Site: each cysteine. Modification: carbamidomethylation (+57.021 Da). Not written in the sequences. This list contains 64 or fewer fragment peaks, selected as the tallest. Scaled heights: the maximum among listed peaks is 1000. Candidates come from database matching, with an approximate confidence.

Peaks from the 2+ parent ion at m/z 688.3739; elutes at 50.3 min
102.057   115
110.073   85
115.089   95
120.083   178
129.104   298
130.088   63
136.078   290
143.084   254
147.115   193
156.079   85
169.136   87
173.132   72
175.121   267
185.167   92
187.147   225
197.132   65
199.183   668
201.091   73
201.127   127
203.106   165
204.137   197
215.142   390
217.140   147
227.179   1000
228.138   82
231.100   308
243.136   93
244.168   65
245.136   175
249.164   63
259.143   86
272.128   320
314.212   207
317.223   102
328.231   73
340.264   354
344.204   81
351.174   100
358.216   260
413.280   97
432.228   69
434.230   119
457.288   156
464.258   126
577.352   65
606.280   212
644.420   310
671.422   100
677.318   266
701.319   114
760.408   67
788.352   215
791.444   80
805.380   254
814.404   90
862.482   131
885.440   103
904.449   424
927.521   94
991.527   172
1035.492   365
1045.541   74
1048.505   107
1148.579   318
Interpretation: AAEIEADVILM(ox)GK
Confidence in the match: probable, 90%
Modifications: oxidation on M11
Molecular formula: C59H102N14O21S
Calculated mass: 1374.7065 Da
Precursor mass error: +19.5 ppm
Intensity explained: 19%
Backbone bonds with an ion: 10 of 12
Source protein: Uridylate kinase (pyrH, A0A1D2LKR8)
Residues: 150-162
Observed mass: 1374.733 Da
Order not shown by the fragments: D7-V8
Fragment assignments:
102.057   115 (immonium E)
110.073   85 (?)
115.089   95 (a2+)
120.083   178 (?)
129.104   298 (y1-H2O+)
130.088   63 (y1-NH3+)
136.078   290 (?)
143.084   254 (b2+)
147.115   193 (y1+)
156.079   85 (?)
169.136   87 (?)
173.132   72 (?)
175.121   267 (?)
185.167   92 (?)
187.147   225 (?)
197.132   65 (?)
199.183   668 (?)
201.091   73 (?)
201.127   127 (?)
203.106   165 (?)
204.137   197 (y2+)
215.142   390 (?)
217.140   147 (?)
227.179   1000 (?)
228.138   82 (?)
231.100   308 (?)
243.136   93 (?)
244.168   65 (?)
245.136   175 (?)
249.164   63 (?)
259.143   86 (?)
272.128   320 (b3+)
314.212   207 (?)
317.223   102 (?)
328.231   73 (?)
340.264   354 (?)
344.204   81 (?)
351.174   100 (y3+)
358.216   260 (?)
413.280   97 (?)
432.228   69 (?)
434.230   119 (?)
457.288   156 (?)
464.258   126 (y4+)
577.352   65 (y5+)
606.280   212 (?)
644.420   310 (?)
671.422   100 (?)
677.318   266 (?)
701.319   114 (?)
760.408   67 (?)
788.352   215 (?)
791.444   80 (y7+)
805.380   254 (?)
814.404   90 (?)
862.482   131 (y8+)
885.440   103 (?)
904.449   424 (?)
927.521   94 (?)
991.527   172 (y9+)
1035.492   365 (?)
1045.541   74 (?)
1048.505   107 (?)
1148.579   318 (?)
Probably mixed in: ILLMVQAGDATDK [z=2] - b2+ = 227.179, b3+ = 340.264, y4+ = 434.230, y6+ = 606.280, y7+ = 677.318, y8+ = 805.380, y9+ = 904.449, y10+ = 1035.492, y11+ = 1148.579

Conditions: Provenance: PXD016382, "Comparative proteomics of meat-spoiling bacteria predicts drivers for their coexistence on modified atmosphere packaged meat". Conditions of this sample: material: bacterial cells; medium: meat simulation medium; time: exponential growth phase. Proteolysis was carried out with trypsin. Instrument: Q Exactive HF-X, HCD.